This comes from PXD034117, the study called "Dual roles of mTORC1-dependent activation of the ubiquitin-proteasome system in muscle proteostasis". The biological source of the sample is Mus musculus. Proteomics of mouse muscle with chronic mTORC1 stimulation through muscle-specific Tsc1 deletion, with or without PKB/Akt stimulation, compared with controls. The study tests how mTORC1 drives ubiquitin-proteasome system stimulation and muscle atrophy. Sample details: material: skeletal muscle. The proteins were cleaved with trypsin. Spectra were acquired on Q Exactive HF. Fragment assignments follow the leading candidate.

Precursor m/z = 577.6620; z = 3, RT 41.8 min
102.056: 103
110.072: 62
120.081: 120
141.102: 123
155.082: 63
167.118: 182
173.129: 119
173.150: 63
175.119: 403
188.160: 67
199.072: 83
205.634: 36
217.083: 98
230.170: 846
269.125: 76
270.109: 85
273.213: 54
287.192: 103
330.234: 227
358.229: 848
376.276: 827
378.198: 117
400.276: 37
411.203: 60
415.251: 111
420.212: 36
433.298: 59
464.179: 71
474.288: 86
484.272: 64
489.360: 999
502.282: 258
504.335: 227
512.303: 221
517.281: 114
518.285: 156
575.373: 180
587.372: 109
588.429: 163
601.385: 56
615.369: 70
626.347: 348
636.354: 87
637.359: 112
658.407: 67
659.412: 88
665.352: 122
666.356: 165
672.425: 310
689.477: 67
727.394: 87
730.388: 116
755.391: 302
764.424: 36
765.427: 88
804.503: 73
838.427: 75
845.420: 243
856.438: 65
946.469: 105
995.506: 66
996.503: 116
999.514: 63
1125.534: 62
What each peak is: 376.276 -> y1 +K[+229.1629], 489.360 -> y2 +L, 588.429 -> y3 +V, 689.477 -> y4 +T, 804.503 -> y5 +D, 358.229 -> b1 +[+229.1629]-Q, 512.303 -> b3 +PG, 626.347 -> b4 +N, 755.391 -> b5 +E, 856.438 -> b6 +T, 838.427 -> b6-H2O, 1125.534 -> b9-H2O, 330.234 -> a1, 727.394 -> a5, 155.082 -> PG internal, 199.072 -> DT-H2O internal, 217.083 -> DT internal, 269.125 -> PGN internal, 102.056 -> immonium E, 230.170 -> cleaved tag
Proposed peptide: [+229.1629]-QPGNETADTVLK[+229.1629]
Reliability: 0.99
Modifications: a TMT 6/10/11-plex tag on the N-terminus and a TMT 6/10/11-plex tag on K12; Error: +1.5 ppm; Explained intensity: 53%; Backbone bonds with an ion: 10 of 11; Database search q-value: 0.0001; Organism: Mus musculus; Observed mass: 1729.964 Da; Stretches of unproven order: P2-G3